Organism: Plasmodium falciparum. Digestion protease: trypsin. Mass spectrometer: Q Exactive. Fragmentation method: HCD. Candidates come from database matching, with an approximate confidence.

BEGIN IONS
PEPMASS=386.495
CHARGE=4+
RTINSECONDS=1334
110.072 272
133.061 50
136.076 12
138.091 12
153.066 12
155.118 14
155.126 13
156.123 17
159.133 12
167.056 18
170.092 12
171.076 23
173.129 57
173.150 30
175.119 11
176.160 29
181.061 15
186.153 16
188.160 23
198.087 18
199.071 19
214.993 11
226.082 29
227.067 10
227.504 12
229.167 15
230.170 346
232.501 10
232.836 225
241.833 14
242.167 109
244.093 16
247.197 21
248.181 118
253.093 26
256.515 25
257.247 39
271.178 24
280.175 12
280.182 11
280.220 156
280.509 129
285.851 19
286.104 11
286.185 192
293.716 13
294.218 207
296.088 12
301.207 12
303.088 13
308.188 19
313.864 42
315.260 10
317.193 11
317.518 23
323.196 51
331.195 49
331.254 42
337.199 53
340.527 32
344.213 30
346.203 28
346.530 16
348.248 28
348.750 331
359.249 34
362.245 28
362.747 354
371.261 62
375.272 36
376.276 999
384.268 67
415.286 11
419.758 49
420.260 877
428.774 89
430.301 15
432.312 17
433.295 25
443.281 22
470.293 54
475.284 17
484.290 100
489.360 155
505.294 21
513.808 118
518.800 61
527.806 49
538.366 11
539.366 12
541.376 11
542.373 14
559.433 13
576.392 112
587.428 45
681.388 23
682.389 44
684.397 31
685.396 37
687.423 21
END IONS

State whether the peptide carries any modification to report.
Yes, the peptide bears a TMT 6/10/11-plex tag on the N-terminus, a TMT 6/10/11-plex tag on K1 and a TMT 6/10/11-plex tag on K7.

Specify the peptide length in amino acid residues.
Residues: 7.

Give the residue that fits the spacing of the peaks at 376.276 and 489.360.
The distance between the peaks is 113.084, which fits the residue mass of leucine or isoleucine (L/I), 113.084.

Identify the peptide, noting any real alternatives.
[TMT6plex]-K[TMT6plex]HDQSIK[TMT6plex]
Chance of being right: 95%

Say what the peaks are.
mz,ion
110.072,imm(H)
230.170,whole tag
242.167,b2 3+
244.093,DQ internal
253.093,HD internal
280.509,b3 3+
294.218,b1 2+
323.196,b4 3+
344.213,y4-NH3 2+
359.249,y1-NH3
362.747,b2 2+
376.276,y1
420.260,b3 2+
475.284,b4-H2O 2+
484.290,b4 2+
489.360,y2
518.800,b5-H2O 2+
527.806,b5 2+
559.433,a1
576.392,y3
587.428,b1
687.423,y4-NH3

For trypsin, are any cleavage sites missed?
1, namely after K1.

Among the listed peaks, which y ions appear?
y1, y2 and y3.